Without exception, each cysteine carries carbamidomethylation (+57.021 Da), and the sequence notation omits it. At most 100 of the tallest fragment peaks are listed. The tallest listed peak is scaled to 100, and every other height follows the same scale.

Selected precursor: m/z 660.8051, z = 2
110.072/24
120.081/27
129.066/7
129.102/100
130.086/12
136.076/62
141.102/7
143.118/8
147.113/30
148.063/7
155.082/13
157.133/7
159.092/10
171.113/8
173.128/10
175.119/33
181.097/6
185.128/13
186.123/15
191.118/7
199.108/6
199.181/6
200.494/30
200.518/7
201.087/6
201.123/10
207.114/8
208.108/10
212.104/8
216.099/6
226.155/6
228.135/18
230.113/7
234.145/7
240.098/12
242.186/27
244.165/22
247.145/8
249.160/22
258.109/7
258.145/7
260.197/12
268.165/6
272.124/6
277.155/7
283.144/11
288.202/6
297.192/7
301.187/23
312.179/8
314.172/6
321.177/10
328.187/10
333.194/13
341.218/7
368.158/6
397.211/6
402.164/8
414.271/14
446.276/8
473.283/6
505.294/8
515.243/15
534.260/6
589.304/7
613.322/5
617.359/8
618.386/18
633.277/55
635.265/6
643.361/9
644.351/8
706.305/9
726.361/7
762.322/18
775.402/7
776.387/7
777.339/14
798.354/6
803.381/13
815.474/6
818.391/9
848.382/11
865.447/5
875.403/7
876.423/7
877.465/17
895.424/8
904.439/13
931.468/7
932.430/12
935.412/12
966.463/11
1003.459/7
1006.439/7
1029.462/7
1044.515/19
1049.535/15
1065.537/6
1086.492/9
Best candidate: AYGPGLEPSNCR (very high, 99%)
Precursor error: +2.1 ppm
Intensity explained: 18%
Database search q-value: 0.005
Source protein: Calponin-homology (CH) domain-containing protein (GEV33_006062, A0A8J6HDC3)
Precursor neutral mass: 1319.596 Da
Order taken from the database: A1-Y2, P8-C11
Identified fragments: 175.119 [y1 +R] | 633.277 [y5] | 762.322 [y6 +E] | 875.403 [y7 +L] | 932.430 [y8 +G] | 515.243 [y9^2 +P] | 1086.492 [y10 +G] | 207.114 [a2] | 136.076 [Imm-Y]

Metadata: Sampled organism(s): Tenebrio molitor. Recorded for this sample: material: ovary; time: 1 days post-eclosion. The proteins underwent trypsin digestion. MS instrument: Q Exactive HF | fragmentation: HCD.